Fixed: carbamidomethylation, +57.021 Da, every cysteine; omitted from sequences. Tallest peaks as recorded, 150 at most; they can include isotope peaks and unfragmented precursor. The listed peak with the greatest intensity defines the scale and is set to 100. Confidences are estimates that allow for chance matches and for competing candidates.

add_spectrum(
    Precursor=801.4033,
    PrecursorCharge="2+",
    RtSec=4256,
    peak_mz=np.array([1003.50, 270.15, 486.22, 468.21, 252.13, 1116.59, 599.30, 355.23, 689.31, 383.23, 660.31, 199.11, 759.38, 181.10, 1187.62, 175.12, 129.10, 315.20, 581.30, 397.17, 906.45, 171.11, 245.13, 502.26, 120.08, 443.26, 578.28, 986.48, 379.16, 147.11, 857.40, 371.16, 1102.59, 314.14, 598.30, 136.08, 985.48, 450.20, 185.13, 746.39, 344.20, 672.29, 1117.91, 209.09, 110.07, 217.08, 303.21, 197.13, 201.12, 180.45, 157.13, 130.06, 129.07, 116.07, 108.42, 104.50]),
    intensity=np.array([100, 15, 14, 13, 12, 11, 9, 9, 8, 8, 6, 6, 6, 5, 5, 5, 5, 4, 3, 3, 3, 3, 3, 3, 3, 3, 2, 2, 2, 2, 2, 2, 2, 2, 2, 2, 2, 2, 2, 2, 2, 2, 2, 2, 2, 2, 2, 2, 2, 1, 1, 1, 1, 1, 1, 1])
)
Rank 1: TDPTAIPFVGCQPAK
Reliability: 99%
Mods: only the fixed ones | Calculated monoisotopic mass: 1600.7919 Da | Precursor error: +0.1 ppm | Cleavages seen: 11 of 14 | Protein match: Leucyl aminopeptidase LAP (LAP, S8GHV2) | Species: Toxoplasma gondii | Stretches of unproven order: T1-D2, G10-C11, P13-A14
Peak labels: y1 (147.11), y3 (315.20), y4 (443.26), y6 (660.31), y7 (759.38), y8 (906.45), y9 (1003.50), y9^2 (502.26), y10 (1116.59), y11 (1187.62), b2 (217.08), b3 (314.14), b5 (486.22), b6 (599.30), y1-18 (129.10), y2-17 (201.12), y9-17 (986.48), b4-18 (397.17), b5-18 (468.21), b6-18 (581.30), internal-AI-28 (157.13), internal-PT-28 (171.11), internal-PT-18 (181.10), internal-AI (185.13), internal-PT (199.11), internal-PF (245.13), internal-PTA-18 (252.13), internal-PTA (270.15), internal-PFV (344.20), internal-PTAI (383.23), internal-PFVGCQ (689.31), Imm-F (120.08)

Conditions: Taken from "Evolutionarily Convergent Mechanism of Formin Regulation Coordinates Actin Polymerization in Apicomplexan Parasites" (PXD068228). The sample was obtained from Toxoplasma gondii ME49. Conditions of this sample: strain: ME49; extract: in-gel tryptic digest. The proteins were cleaved with trypsin. Data acquired on Orbitrap Eclipse.